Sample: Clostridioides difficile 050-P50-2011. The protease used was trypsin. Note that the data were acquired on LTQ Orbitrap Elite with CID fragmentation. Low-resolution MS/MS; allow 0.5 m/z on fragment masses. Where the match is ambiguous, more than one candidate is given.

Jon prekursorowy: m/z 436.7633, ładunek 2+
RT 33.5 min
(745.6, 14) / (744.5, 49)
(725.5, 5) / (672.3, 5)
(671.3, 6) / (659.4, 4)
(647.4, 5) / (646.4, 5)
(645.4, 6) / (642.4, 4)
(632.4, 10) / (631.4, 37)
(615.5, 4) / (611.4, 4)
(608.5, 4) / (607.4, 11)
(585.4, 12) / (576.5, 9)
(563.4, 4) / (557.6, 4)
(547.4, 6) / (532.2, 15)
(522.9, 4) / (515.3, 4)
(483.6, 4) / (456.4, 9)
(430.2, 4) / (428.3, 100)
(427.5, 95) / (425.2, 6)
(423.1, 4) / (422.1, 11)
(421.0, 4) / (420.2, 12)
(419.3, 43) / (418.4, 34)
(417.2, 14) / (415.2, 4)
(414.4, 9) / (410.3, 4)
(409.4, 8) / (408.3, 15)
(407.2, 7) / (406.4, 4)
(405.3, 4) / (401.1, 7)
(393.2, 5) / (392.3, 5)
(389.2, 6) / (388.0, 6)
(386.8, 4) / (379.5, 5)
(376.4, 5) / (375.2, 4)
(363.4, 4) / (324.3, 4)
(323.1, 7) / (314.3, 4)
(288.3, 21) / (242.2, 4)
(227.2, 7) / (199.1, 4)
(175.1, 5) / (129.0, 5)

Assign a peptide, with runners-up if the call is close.
KLVDELR
ID confidence: very high

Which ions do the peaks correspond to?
[(175.1, "y1 +R"), (288.3, "y2 +L"), (417.2, "y3 +E"), (532.2, "y4 +D"), (631.4, "y5 +V"), (744.5, "y6 +L"), (242.2, "b2 +KL"), (456.4, "b4 +VD"), (585.4, "b5 +E"), (515.3, "y4-17"), (427.5, "precursor-18(2+)"), (632.4, "y5 iso1"), (745.6, "y6 iso1")]

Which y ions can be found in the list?
y1, y2, y3, y4, y5 and y6.

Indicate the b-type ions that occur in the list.
b2, b4 and b5.

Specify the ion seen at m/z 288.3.
The ion y2 gives the peak at m/z 288.3; it corresponds to the last 2 residues (LR), charge 1+.